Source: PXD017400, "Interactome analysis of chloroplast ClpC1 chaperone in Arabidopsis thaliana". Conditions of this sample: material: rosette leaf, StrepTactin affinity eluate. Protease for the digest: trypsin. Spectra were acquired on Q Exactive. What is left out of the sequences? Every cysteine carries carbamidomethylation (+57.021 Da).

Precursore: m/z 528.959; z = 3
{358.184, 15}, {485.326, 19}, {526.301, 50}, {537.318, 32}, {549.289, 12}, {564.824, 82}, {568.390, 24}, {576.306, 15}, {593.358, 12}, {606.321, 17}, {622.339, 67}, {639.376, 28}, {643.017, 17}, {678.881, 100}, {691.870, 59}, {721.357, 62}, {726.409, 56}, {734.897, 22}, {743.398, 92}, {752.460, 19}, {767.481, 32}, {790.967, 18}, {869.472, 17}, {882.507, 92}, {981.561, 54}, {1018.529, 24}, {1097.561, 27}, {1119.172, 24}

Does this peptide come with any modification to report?
No, none to report.

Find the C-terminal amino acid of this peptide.
K (lysine).

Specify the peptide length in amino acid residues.
Number of residues: 13.

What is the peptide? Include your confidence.
VELDFVDKIHEIK (confidence 99%)

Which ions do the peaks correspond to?
y4: 526.301
y9++: 564.824
y10++: 622.339
y5: 639.376
y11++: 678.881
y12-NH3++: 734.897
y12++: 743.398
y6: 767.481
y7: 882.507
y8: 981.561

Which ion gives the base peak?
The signal at m/z 678.881 corresponds to y11++, namely the last 11 residues (LDFVDKIHEIK), charge 2+.

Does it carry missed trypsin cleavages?
Missed cleavages: 1; C-terminal to K8.